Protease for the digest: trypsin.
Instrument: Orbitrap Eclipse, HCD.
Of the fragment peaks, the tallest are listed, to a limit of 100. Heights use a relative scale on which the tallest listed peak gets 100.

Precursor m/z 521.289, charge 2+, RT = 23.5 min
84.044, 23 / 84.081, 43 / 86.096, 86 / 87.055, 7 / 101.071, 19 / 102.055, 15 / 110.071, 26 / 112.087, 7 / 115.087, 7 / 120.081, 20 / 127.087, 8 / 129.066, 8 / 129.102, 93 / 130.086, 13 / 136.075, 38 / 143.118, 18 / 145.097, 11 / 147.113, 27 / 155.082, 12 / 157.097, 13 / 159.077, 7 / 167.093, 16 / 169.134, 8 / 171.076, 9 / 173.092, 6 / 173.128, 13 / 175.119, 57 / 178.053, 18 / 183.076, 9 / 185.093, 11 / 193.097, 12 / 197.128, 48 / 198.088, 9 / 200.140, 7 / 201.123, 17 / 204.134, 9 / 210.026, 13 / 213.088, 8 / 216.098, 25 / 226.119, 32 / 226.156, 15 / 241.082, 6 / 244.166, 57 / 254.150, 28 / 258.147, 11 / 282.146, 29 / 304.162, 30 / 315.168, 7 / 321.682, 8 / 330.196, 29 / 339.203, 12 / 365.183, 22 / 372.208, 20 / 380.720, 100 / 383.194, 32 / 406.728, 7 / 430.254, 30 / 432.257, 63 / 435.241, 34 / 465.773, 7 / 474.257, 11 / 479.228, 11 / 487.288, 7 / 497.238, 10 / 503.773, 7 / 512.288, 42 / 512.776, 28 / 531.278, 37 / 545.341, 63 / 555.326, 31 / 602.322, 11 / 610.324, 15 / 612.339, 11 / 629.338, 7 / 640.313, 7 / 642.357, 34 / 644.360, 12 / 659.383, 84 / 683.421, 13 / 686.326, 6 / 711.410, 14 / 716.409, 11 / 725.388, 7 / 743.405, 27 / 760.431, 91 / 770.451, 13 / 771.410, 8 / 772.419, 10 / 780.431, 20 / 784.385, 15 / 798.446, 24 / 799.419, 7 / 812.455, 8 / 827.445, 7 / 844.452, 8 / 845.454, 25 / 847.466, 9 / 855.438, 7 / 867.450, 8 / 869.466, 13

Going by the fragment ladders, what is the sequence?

Since the precursor at m/z 521.289 has charge 2+, its neutral mass is 1040.563 Da.

y ladder, starting at 19.018 for water plus a proton, read from the C-terminus:
y1 175.119: +156.101 = R
y2 304.162: +129.043 = E
y3 432.257: +128.095 = K
y4 545.341: +113.084 = L/I
y5 659.383: +114.042 = N
y6 760.431: +101.048 = T
Step from the final y ion to the whole peptide (MH+): 281.14 = an unread stretch

Beginning at a proton (1.007), read the b ions from the N-terminus:
b? 183.076: +182.069 = an unread stretch
b? 282.146: +99.070 = V
b? 383.194: +101.048 = T
b? 497.238: +114.044 = N
b? 610.324: +113.086 = L/I
b? 867.450: +257.126 = tentatively A + W, or E + K, order unknown
Mass difference, last b ion to MH+ minus H2O: 156.11 = R

Putting the steps together: (182.069 Da)VTNLKER. This is not a full sequence. Mass does not tell L from I, so L stands for either.

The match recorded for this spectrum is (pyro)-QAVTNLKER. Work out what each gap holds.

(pyro)-QA accounts for the 182.069 gap (calc. 182.069).
Whole peptide: calculated 1040.561 Da, measured 1040.563.

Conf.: secure, 99%
Interpreted peaks:
84.044	a1
84.081	immonium K-NH3
86.096	immonium L/I
87.055	immonium N
101.071	immonium Q
102.055	immonium E
112.087	immonium R-NH3
155.082	a2
173.128	internal VT-CO
175.119	y1
183.076	b2
198.088	internal TN-H2O
201.123	internal VT
216.098	internal TN
254.150	a3
258.147	internal KE
282.146	b3
304.162	y2
315.168	internal VTN
321.682	y5-NH3²⁺
330.196	y5²⁺
365.183	b4-H2O
372.208	y6-NH3²⁺
380.720	y6²⁺
383.194	b4
430.254	y7²⁺
432.257	y3
465.773	y8²⁺
479.228	b5-H2O
497.238	b5
512.288	parent-H2O²⁺
512.776	parent-NH3²⁺
545.341	y4
610.324	b6
642.357	y5-NH3
659.383	y5
743.405	y6-NH3
760.431	y6
867.450	b8